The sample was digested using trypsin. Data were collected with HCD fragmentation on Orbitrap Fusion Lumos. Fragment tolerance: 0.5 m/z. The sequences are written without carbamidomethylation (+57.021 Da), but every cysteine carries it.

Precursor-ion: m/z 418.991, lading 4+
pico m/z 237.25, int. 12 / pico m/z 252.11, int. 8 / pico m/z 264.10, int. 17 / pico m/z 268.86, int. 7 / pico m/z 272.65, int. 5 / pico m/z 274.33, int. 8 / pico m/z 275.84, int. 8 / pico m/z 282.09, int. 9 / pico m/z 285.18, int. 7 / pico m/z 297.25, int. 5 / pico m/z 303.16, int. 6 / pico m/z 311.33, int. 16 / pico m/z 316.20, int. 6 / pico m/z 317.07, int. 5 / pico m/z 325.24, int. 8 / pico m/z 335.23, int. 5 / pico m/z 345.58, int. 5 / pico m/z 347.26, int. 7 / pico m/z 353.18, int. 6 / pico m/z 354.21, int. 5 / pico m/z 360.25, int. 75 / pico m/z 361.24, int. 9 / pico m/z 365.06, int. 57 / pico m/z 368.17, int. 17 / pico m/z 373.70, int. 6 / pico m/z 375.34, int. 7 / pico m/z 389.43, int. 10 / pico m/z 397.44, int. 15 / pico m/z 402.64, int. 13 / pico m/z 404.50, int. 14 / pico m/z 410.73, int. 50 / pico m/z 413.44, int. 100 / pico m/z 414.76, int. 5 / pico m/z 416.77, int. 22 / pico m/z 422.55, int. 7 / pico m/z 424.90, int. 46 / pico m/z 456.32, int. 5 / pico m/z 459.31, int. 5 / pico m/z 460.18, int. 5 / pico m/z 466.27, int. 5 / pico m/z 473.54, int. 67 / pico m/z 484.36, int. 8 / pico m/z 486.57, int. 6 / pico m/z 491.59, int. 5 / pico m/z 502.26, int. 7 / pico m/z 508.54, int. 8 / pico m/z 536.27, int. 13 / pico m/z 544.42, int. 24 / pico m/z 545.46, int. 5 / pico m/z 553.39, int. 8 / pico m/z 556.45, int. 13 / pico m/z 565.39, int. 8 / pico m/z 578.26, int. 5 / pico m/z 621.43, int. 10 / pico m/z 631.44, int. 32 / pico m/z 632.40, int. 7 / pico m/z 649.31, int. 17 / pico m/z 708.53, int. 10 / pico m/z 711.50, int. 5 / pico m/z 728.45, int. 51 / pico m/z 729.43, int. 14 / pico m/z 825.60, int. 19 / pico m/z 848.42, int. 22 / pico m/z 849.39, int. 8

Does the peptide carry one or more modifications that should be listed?
Negative.

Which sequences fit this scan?
AKFHHNIPPSALGKR [99%]

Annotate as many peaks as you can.
mz,ion
413.44,y8²⁺
360.25,y3
473.54,b8²⁺
365.06,y7²⁺
728.45,y7
424.90,b7²⁺
631.44,y6
544.42,y5
848.42,b7
825.60,y8
368.17,b6²⁺
311.33,b5²⁺
397.44,y11³⁺
729.43,y7 isotope
556.45,b10-H2O²⁺
237.25,y4²⁺
621.43,b5
361.24,y3 isotope
565.39,b10²⁺
849.39,b7 isotope
484.36,b4
632.40,y6 isotope
347.26,b3
545.46,y5 isotope
711.50,y7-NH3
466.27,b4-H2O

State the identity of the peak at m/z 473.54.
m/z 473.54 corresponds to b8²⁺, i.e. the first 8 residues (AKFHHNIP), charge 2+.

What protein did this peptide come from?
Large ribosomal subunit protein eL33 (rpl-35A, P49180), residues 100 to 114.